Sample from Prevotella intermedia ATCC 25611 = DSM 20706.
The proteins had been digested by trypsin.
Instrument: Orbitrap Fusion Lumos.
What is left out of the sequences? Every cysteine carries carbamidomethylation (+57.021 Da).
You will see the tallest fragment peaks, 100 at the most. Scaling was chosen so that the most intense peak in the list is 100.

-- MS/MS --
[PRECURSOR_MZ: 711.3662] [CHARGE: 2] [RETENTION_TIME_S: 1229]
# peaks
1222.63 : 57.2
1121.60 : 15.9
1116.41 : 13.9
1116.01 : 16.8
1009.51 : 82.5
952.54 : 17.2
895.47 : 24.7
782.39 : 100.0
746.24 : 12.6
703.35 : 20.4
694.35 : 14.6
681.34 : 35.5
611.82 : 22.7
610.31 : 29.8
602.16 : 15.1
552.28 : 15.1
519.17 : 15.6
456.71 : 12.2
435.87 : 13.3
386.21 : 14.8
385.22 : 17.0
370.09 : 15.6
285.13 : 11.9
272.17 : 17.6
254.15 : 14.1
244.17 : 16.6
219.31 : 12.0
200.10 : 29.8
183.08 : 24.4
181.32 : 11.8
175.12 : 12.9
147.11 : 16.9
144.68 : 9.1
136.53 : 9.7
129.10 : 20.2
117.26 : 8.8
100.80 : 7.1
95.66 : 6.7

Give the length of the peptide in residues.
Peptide length = 14 residues.

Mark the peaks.
y1 +R 175.12, y2 +P 272.17, y3 +N 386.21, y5 +SH 610.31, y6 +A 681.34, y7 +T 782.39, y8 +I 895.47, y9 +N 1009.51, y12 +GGV 1222.63, y12++ 611.82, b2 +AQ 200.10, b2-NH3 183.08

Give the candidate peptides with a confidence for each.
  AQGGVNITASHNPR [0.99]

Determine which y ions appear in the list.
y1, y2, y3, y5, y6, y7, y8, y9 and y12.